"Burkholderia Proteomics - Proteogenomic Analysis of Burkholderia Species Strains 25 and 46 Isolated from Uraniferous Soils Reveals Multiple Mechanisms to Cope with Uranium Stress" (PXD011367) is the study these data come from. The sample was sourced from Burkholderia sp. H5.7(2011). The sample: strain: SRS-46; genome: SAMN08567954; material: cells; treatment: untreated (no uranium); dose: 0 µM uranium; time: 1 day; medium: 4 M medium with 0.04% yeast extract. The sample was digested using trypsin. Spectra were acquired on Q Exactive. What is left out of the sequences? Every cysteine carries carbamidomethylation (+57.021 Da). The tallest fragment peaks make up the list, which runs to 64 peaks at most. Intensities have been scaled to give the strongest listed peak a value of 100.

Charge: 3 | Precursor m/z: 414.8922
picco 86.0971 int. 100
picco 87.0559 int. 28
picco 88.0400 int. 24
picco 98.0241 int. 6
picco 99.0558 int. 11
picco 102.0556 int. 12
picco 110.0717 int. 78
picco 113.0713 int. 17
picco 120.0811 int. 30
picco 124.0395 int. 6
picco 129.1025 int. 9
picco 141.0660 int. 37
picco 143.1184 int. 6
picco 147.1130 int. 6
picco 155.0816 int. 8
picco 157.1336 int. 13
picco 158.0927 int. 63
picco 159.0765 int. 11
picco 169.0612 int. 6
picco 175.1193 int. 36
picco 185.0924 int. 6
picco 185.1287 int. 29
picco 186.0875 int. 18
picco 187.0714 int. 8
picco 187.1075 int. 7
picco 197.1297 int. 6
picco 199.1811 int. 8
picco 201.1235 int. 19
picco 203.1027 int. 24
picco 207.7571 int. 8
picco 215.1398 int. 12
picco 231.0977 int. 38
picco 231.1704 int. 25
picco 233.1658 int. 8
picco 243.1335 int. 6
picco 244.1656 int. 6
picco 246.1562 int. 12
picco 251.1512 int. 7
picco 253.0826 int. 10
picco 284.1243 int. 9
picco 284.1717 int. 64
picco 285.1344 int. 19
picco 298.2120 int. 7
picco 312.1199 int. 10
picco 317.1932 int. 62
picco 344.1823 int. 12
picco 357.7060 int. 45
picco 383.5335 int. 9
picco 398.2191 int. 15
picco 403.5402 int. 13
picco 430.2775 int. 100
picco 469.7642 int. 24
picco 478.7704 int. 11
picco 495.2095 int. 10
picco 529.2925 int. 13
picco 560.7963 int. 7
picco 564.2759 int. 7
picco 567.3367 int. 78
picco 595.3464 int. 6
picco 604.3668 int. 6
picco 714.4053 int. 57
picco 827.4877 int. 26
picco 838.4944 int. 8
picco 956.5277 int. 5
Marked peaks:
y1	175.1193
y2	246.1562
y3	317.1932
y4	430.2775
y5	567.3367
y5(2+)	284.1717
y6	714.4053
y6(2+)	357.7060
y7	827.4877
y8	956.5277
y8(2+)	478.7704
y9(2+)	529.2925
b2	186.0875
y8-H2O(2+)	469.7642
b2-NH3	169.0612
a1	87.0559
a2	158.0927
internal-LA-CO	157.1336
internal-LA	185.1287
internal-TE-CO	203.1027
internal-EL-CO	215.1398
internal-TE	231.0977
internal-EL	243.1335
internal-HL	251.1512
internal-FH	285.1344
internal-TEL	344.1823
internal-LFH	398.2191
Imm-L/I	86.0971
Imm-E	102.0556
Imm-H	110.0717
Imm-F	120.0811
Rank 1: NATELFHLAAR [0.99]
Precursor mass error: +2.5 ppm; Share of listed intensity explained: 75%; Order not fixed by the main ion series: N1-A2